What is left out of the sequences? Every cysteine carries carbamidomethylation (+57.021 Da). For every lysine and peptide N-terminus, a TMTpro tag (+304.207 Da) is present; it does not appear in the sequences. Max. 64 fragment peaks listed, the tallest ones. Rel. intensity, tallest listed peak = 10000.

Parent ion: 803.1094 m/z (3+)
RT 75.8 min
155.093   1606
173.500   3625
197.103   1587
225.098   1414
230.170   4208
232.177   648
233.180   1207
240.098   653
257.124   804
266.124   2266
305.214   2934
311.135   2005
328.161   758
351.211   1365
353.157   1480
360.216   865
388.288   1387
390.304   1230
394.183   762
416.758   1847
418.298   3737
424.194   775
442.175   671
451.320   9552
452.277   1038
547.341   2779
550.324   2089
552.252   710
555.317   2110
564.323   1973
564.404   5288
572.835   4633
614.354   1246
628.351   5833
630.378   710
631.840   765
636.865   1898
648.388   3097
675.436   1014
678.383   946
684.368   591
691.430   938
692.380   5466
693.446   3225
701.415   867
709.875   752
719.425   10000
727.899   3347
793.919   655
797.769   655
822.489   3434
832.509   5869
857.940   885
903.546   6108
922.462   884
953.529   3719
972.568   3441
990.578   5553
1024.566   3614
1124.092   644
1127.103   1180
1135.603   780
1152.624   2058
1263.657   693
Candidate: LETAIASHQQAMEELK
Match confidence: firm
Mods: only the fixed ones | Calculated mass: 2406.3074 Da | Bond coverage: 15 of 15 | Order not fixed by the main ion series: none
What each peak is:
internal-SH-CO: 197.103
internal-SH: 225.098
internal-QQ: 257.124
internal-HQ: 266.124
tag ion: 305.214
internal-QQA: 328.161
internal-SHQ: 353.157
a1: 390.304
internal-HQQ: 394.183
b1: 418.298
internal-ASHQ: 424.194
y1: 451.320
b2: 547.341
b8-H2O^2: 555.317
b8^2: 564.323
y2: 564.404
b9^2: 628.351
b3-H2O: 630.378
y8-H2O^2: 631.840
b3: 648.388
y3-H2O: 675.436
a4: 691.430
b10^2: 692.380
y3: 693.446
b4-H2O: 701.415
b4: 719.425
b11^2: 727.899
y4: 822.489
b5: 832.509
b13^2: 857.940
b6: 903.546
b14^2: 922.462
y5: 953.529
b7-H2O: 972.568
b7: 990.578
y6: 1024.566
y7-NH3: 1135.603
y7: 1152.624
y8-NH3: 1263.657

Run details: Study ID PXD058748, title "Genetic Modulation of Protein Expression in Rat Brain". The sample was obtained from Rattus norvegicus. Conditions of this sample: material: whole brain. Protease for the digest: trypsin. The instrument in this experiment was Orbitrap Fusion; ions were fragmented by HCD.